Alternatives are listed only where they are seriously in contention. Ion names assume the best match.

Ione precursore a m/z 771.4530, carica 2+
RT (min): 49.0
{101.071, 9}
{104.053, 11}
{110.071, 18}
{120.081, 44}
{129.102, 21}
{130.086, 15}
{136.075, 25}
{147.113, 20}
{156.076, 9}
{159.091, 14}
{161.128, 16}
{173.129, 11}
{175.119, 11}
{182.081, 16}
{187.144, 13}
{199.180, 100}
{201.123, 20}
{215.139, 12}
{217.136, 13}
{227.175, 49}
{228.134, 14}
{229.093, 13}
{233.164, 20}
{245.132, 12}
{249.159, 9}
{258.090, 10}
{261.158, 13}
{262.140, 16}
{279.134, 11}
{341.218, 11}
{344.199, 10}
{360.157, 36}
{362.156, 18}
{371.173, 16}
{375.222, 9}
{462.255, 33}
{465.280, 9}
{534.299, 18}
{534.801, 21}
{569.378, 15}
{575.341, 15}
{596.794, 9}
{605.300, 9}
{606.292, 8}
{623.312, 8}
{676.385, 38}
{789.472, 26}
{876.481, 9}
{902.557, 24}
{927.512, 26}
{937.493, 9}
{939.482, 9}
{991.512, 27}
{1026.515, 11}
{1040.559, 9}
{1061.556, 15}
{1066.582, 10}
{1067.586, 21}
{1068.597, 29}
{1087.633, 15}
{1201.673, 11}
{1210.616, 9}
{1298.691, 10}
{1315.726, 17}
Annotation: 101.071: immonium Q; 129.102: y(1)-H2O; 130.086: y(1)-NH3; 147.113: y(1); 199.180: a(2); 227.175: b(2); 262.140: y(2); 341.218: b(3); 375.222: y(3); 462.255: y(4); 575.341: y(5); 623.312: b(6)-NH3; 676.385: y(6); 789.472: y(7); 902.557: y(8); 1087.633: y(10); 1201.673: y(11); 1298.691: y(12)-NH3; 1315.726: y(12)
Sequence: ILNNGQLLTLSLDK
Confidence: very high
Could also be: nothing close
Mods: none
Molecular formula: C68H120N18O22
Precursor mass error: +5.8 ppm
Cleavages seen: 11 of 13
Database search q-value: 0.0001
Species: Arabidopsis thaliana

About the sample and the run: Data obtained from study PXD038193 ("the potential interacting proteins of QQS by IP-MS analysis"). Sample from Arabidopsis thaliana. Sample conditions: material: anthers; time: flower stage 12-15; genotype: QQS overexpression (35S:QQS-Flag); extract: anti-FLAG immunoprecipitation. The peptides come from proteins digested with trypsin. MS/MS on LTQ, fragmentation by HCD.